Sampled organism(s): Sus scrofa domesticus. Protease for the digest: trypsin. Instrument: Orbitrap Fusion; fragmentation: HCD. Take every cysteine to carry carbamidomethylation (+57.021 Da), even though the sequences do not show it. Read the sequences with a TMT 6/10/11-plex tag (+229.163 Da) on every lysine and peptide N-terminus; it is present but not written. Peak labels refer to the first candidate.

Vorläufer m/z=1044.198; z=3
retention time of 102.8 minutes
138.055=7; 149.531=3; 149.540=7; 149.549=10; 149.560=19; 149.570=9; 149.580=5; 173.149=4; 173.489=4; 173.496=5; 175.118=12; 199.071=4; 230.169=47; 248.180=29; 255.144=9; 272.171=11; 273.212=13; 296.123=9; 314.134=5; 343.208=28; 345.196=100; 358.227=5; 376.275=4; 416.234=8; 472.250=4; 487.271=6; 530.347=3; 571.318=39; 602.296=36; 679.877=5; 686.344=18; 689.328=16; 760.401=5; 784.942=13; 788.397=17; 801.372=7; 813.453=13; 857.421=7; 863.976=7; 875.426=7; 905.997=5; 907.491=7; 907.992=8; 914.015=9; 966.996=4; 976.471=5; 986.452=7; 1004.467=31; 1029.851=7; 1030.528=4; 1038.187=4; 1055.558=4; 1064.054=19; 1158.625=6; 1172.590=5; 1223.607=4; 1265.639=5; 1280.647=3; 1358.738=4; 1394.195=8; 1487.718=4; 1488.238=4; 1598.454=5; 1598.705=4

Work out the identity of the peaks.
m/z 175.12: y1
m/z 230.17: intact tag
m/z 255.14: y2-NH3
m/z 272.17: y2
m/z 296.12: internal SEP-H2O
m/z 314.13: internal SEP
m/z 343.21: y3
m/z 345.20: b1
m/z 416.23: b2
m/z 472.25: y4
m/z 487.27: b3
m/z 571.32: y5
m/z 602.30: b4
m/z 679.88: y10++
m/z 686.34: y6
m/z 689.33: b5
m/z 760.40: a6
m/z 784.94: y12++
m/z 788.40: b6
m/z 801.37: y7
m/z 813.45: y13++
m/z 857.42: b7-H2O
m/z 863.98: y14++
m/z 875.43: b7
m/z 907.49: y15++
m/z 907.99: y15++ 13C
m/z 976.47: a8
m/z 986.45: b8-H2O
m/z 1004.47: b8
m/z 1038.19: precursor-H2O+++
m/z 1064.05: y18++
m/z 1158.63: y8
m/z 1358.74: y10

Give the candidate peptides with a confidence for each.
N(+0.98)AADSVSEPSESTGPITVKDDVEAPR
Probability: 99%